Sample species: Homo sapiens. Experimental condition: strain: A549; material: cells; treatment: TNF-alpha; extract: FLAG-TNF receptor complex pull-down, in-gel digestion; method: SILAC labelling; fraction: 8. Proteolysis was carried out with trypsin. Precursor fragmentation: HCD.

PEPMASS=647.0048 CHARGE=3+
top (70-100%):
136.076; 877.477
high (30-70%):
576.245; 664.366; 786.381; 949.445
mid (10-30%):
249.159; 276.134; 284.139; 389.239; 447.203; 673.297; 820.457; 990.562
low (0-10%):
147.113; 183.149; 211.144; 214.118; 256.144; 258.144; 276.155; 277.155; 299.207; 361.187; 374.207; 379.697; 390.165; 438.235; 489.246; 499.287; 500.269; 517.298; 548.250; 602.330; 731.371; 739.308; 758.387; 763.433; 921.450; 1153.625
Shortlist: {"PWYEPIYLGGVFQLEK": 0.99}
Elemental formula: C96H135N19O24; Calculated monoisotopic mass: 1937.9927 Da; Intensity explained: 96%; From protein: Tumor necrosis factor (TNF, P01375); Position in protein: 189-204; Order not shown by the fragments: P1-W2
Ions assigned:
  877.477 y8
  136.076 imm Y
  576.245 b4
  786.381 b6
  949.445 b7
  664.366 y5
  820.457 y7
  673.297 b5
  284.139 b2
  990.562 y9
  447.203 b3
  249.159 IY-CO internal
  389.239 y3
  276.134 FQ internal
  517.298 y4
  256.144 a2
  1153.625 y10
  758.387 a6
  921.450 a7
  548.250 a4
  763.433 y6
  147.113 y1
  276.155 y2
  277.155 IY internal
  390.165 YEP internal
  258.144 y2-H2O
  214.118 GGV internal
  183.149 PI-CO internal
  374.207 PIY internal
  500.269 y4-NH3
  361.187 GGVF internal
  211.144 PI internal
  499.287 y4-H2O